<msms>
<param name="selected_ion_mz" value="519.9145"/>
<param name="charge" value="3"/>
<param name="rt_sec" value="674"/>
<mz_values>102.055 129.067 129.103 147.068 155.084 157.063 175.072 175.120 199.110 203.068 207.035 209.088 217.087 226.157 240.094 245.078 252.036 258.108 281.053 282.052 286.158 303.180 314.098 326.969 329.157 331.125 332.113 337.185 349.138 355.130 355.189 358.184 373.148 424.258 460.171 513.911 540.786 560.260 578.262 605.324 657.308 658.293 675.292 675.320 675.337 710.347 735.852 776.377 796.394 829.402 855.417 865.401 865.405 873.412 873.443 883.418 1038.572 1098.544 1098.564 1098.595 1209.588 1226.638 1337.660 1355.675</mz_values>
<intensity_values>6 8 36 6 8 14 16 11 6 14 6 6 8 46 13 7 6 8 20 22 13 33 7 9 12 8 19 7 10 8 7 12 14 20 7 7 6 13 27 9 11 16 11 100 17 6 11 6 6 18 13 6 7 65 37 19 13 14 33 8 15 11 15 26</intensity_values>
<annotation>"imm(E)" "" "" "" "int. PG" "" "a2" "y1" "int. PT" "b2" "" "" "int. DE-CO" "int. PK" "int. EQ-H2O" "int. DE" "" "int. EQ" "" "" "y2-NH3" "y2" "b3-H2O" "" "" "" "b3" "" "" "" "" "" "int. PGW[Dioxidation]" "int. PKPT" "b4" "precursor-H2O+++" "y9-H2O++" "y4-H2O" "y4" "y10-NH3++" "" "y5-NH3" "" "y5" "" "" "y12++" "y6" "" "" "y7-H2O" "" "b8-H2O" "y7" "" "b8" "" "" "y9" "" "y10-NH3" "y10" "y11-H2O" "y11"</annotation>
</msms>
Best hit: SDEQPKPTPGW[Dioxidation]QR
Match confidence: 0.90
PTMs: dioxidation on W11
Calculated monoisotopic mass: 1556.7219 Da
Precursor error: -0.2 ppm
Matched intensity: 65%
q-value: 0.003
Neutral mass: 1556.722 Da

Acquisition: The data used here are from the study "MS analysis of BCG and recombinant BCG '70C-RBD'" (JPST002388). Sample conditions: organism: Mycobacterium bovis BCG; medium: Sauton medium; extract: SDS-PAGE gel band, in-gel trypsin digest. Proteolytic enzyme: trypsin. The instrument used was TripleTOF 5600.